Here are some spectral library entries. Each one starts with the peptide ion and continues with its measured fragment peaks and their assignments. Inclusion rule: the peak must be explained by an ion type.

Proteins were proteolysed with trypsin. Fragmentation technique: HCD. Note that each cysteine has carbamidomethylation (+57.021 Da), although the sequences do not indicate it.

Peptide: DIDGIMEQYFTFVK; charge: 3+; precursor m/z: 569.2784
120.081 / 22 imm. F, 130.087 / 5 y1-NH3, 136.076 / 19 imm. Y
147.113 / 9 y1, 201.123 / 100 a2, 229.117 / 23 b2
246.180 / 4 y2, 249.122 / 8 FT internal, 261.092 / 5 ME internal
286.142 / 10 IDG internal, 393.250 / 6 y3, 401.165 / 19 b4
494.298 / 11 y4, 559.259 / 7 YFTF internal, 641.365 / 15 y5
932.497 / 6 y7, 1061.543 / 7 y8
Estimated probability: 99%

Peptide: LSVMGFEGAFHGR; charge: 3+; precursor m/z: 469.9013
102.055 / 18 imm. E, 104.053 / 25 imm. M, 110.072 / 20 imm. H
120.081 / 100 imm. F, 159.113 / 35 SV-CO internal, 173.129 / 27 a2
175.119 / 14 y1, 177.103 / 34 GF-CO internal, 183.113 / 8 b2-H2O
187.108 / 12 SV internal, 189.069 / 10 MG internal, 201.124 / 27 b2
203.121 / 17 VM-CO internal, 205.098 / 23 GF internal, 231.116 / 5 VM internal
232.140 / 17 y2, 249.123 / 7 FE-CO internal, 277.119 / 5 FE internal
282.181 / 15 b3-H2O, 300.191 / 6 b3, 322.667 / 10 y6 2+
334.141 / 5 GFE internal, 336.137 / 8 MGF internal, 352.173 / 5 y3-NH3
369.201 / 15 y3, 378.182 / 10 y7-H2O 2+, 387.189 / 8 y7 2+
460.722 / 7 y8 2+, 489.233 / 17 y9 2+, 516.270 / 23 y4
554.754 / 12 y10 2+, 587.304 / 9 y5, 644.327 / 60 y6
755.356 / 7 y7-H2O, 773.367 / 40 y7, 960.429 / 5 y9-NH3
977.460 / 34 y9, 1108.492 / 11 y10
Estimated probability: 99%